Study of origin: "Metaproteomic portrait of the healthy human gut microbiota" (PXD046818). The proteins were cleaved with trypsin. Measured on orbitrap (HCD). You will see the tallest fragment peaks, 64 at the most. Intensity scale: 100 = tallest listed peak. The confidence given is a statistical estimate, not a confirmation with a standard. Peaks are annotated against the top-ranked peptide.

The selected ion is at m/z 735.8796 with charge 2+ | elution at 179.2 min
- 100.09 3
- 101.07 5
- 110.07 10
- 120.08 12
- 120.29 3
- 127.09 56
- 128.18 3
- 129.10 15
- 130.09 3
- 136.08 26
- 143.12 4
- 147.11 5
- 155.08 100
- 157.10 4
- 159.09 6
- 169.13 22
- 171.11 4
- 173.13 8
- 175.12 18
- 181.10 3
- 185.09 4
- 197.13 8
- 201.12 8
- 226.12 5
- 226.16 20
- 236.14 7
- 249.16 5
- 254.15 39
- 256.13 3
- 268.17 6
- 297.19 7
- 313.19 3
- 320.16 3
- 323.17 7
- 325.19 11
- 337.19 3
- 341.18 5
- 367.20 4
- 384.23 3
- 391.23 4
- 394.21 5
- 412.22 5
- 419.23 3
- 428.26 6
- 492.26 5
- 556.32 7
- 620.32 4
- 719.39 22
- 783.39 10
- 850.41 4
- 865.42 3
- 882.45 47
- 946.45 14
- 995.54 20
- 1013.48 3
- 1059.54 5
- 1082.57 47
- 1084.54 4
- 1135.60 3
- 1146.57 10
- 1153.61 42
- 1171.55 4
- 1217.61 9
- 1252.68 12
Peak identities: 101.07 = imm Q; 127.09 = a2; 136.08 = imm Y; 143.12 = int(VA-CO); 155.08 = b2; 169.13 = int(PV-CO); 171.11 = int(VA); 173.13 = int(SI-CO); 175.12 = y1; 197.13 = int(PV); 201.12 = int(SI); 226.16 = a3; 236.14 = b3-H2O; 254.15 = b3; 268.17 = int(PVA); 297.19 = a4; 325.19 = b4; 384.23 = a5; 394.21 = b5-H2O; 412.22 = b5; 428.26 = y4-CH4SO; 492.26 = y4; 556.32 = y5-CH4SO; 620.32 = y5; 719.39 = y6-CH4SO; 783.39 = y6; 882.45 = y7-CH4SO; 946.45 = y7; 995.54 = y8-CH4SO; 1059.54 = y8; 1082.57 = y9-CH4SO; 1146.57 = y9; 1153.61 = y10-CH4SO; 1217.61 = y10; 1252.68 = y11-CH4SO
Shortlist:
  GPVASIYYQGLM(+15.99)R 99%
PTMs: oxidation on M12
Chemical formula: C66H103N17O19S
Calculated mass: 1469.7337 Da
Precursor mass error: +7.4 ppm
Explained intensity: 82%
Cleavages seen: 9 of 12
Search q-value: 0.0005
Precursor neutral mass: 1469.745 Da
Order not fixed by the main ion series: G1-P2, G10-M12